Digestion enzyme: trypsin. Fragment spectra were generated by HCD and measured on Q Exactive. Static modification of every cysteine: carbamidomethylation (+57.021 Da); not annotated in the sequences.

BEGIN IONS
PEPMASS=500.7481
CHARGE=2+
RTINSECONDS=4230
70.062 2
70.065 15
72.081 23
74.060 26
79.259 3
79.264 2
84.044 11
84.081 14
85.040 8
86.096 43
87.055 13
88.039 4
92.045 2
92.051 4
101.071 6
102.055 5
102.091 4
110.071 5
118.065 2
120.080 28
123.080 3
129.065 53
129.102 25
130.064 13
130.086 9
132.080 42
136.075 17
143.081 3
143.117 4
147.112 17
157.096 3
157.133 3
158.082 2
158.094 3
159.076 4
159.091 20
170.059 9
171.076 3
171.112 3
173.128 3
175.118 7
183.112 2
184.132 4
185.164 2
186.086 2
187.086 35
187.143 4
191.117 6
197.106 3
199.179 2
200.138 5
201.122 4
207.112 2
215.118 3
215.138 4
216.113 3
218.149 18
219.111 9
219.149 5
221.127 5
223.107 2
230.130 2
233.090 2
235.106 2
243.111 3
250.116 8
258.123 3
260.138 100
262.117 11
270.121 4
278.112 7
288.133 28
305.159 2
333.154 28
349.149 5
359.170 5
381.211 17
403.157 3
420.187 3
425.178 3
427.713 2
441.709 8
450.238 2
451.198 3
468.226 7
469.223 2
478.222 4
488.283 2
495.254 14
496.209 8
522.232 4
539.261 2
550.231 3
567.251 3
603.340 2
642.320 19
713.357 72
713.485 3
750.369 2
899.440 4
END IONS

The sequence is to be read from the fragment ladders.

The precursor at m/z 500.7481, charge 2+, has a neutral mass of 999.482 Da.

y series | from C-terminus | start H2O + H+ (19.018):
y1 147.112: +128.094 = K
y2 218.149: +71.037 = A
y3 381.211: +163.062 = Y
y4 495.254: +114.043 = N
y5 642.320: +147.066 = F
y6 713.357: +71.037 = A
y7 899.440: +186.083 = W
Subtracting the last y ion from MH+: 101.05 = T

Reading from the N-terminal end, the b series starts at a proton (1.007):
b2 288.133: +287.126 = perhaps M + R, or T + W (order unknown)
b3 359.170: +71.037 = A

Peptide: TWAFNYAK | calculated mass: 999.481 Da.

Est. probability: 0.99
Peak identities: 260.138 a(2) | 713.357 y(6) | 120.080 imm(F) | 288.133 b(2) | 333.154 int AFN | 74.060 a(1) | 129.102 y(1)-18 | 159.091 imm(W) | 642.320 y(5) | 218.149 y(2) | 381.211 y(3) | 147.112 y(1) | 136.075 imm(Y) | 84.081 imm(K-17) | 495.254 y(4) | 87.055 imm(N) | 262.117 int FN | 219.111 int AF | 130.086 y(1)-17 | 250.116 int NY-28 | 441.709 y(7)-17(2+) | 278.112 int NY | 191.117 int AF-28 | 200.138 y(2)-18 | 359.170 b(3) | 349.149 int NYA | 899.440 y(7) | 201.122 y(2)-17 | 270.121 b(2)-18 | 478.222 y(4)-17 | 425.178 int FNY | 258.123 int WA | 235.106 int YA | 230.130 int WA-28 | 207.112 int YA-28